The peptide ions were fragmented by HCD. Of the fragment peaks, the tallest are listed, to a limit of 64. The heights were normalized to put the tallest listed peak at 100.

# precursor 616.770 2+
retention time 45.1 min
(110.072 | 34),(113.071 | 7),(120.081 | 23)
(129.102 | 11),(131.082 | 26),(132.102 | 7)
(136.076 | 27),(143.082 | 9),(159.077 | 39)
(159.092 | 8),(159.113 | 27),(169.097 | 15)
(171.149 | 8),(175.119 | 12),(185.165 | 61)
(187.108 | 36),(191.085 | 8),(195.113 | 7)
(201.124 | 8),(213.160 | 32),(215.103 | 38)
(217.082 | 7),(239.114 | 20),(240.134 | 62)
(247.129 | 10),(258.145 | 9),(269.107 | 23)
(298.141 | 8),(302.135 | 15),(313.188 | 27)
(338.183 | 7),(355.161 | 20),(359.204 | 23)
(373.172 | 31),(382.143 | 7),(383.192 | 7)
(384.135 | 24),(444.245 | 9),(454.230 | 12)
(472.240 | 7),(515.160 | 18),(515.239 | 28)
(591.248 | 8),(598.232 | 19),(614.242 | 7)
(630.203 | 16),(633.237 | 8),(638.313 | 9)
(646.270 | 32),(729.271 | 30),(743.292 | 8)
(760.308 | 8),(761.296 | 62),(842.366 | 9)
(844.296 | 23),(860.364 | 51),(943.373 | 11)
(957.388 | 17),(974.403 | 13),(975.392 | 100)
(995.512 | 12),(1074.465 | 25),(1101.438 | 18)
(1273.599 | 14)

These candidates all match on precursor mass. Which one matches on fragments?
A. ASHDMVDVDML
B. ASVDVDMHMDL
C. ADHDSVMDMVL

B fits best. b and y ions matched to peaks: 4 for A, 12 for B and 2 for C.

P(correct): 99%
Annotation:
110.072,immonium H
131.082,a2
132.102,y1
159.077,b2
159.113,int(SV-CO)
169.097,int(SV-H2O)
187.108,int(SV)
215.103,int(VD)
240.134,b3-H2O
247.129,y2
258.145,b3
269.107,int(MH)
302.135,int(SVD)
355.161,b4-H2O
373.172,b4
384.135,int(DMH)
444.245,a5
454.230,b5-H2O
472.240,b5
646.270,y5
743.292,y6-H2O
761.296,y6
860.364,y7
957.388,y8-H2O
975.392,y8
1074.465,y9
1101.438,b10